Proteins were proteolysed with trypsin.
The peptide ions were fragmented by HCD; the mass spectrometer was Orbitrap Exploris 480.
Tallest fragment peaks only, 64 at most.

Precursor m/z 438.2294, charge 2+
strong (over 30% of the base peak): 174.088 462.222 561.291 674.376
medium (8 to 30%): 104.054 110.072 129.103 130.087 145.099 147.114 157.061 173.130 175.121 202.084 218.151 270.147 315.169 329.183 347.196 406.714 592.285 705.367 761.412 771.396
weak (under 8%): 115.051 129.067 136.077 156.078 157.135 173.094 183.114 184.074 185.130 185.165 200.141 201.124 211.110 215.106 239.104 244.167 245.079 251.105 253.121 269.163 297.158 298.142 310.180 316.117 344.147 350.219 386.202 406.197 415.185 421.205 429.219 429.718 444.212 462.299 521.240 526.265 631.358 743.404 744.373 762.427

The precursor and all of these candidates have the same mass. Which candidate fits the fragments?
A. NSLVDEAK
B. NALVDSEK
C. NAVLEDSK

Choice A (NSLVDEAK).

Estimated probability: 99%
Peak labels:
129.103,y1-H2O+
130.087,y1-NH3+
147.114,y1+
174.088,a2+
184.074,b2-H2O+
200.141,y2-H2O+
201.124,y2-NH3+
202.084,b2+
215.106,internal VD
218.151,y2+
245.079,internal DE
297.158,b3-H2O+
298.142,b3-NH3+
315.169,b3+
316.117,internal DEA
329.183,y3-H2O+
344.147,internal VDE
347.196,y3+
415.185,internal VDEA
429.718,precursor-NH3++
444.212,y4-H2O+
462.222,y4+
561.291,y5+
674.376,y6+
743.404,y7-H2O+
761.412,y7+